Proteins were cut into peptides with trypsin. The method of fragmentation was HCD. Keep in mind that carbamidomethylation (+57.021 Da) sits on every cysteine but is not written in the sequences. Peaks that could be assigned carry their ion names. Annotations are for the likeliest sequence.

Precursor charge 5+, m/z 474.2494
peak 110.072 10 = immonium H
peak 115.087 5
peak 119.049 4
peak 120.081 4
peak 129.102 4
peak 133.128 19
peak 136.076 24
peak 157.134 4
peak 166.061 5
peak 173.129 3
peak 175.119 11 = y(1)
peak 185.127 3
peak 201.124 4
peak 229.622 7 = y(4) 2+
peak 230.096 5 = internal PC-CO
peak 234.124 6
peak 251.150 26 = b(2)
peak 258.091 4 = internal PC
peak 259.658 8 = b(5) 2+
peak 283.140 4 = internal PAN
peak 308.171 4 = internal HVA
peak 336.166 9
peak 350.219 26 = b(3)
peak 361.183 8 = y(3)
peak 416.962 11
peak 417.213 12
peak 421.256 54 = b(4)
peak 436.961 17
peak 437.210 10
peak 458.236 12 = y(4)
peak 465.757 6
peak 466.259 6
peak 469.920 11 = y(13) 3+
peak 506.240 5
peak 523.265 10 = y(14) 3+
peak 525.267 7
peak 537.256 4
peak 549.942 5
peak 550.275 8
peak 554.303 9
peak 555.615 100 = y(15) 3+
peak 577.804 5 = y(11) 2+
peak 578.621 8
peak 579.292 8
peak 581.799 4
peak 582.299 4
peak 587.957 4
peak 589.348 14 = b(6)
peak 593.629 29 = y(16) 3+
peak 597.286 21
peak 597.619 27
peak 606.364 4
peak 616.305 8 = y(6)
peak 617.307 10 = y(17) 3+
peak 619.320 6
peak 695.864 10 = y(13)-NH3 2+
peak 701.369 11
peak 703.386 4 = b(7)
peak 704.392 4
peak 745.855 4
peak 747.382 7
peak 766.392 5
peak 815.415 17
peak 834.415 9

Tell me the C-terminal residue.
Residue: arginine (R).

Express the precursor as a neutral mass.
Neutral mass = 5 × (m/z − 1.00728) = 2366.211 Da.

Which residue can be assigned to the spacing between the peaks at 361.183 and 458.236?
The separation is 97.053, consistent with proline (P) at residue mass 97.053.

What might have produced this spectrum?
- IHVAPANPCPRPGRLDGTPGER	firm

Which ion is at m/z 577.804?
The peak at m/z 577.804 belongs to y(11) 2+, i.e. the last 11 residues (PGRLDGTPGER), charge 2+.

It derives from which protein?
Rho GTPase-activating protein 30 (ARHGAP30, Q7Z6I6), residues 957 to 978.

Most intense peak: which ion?
The peak at m/z 555.615 is y(15) 3+: the last 15 residues (PCPRPGRLDGTPGER), charge 3+.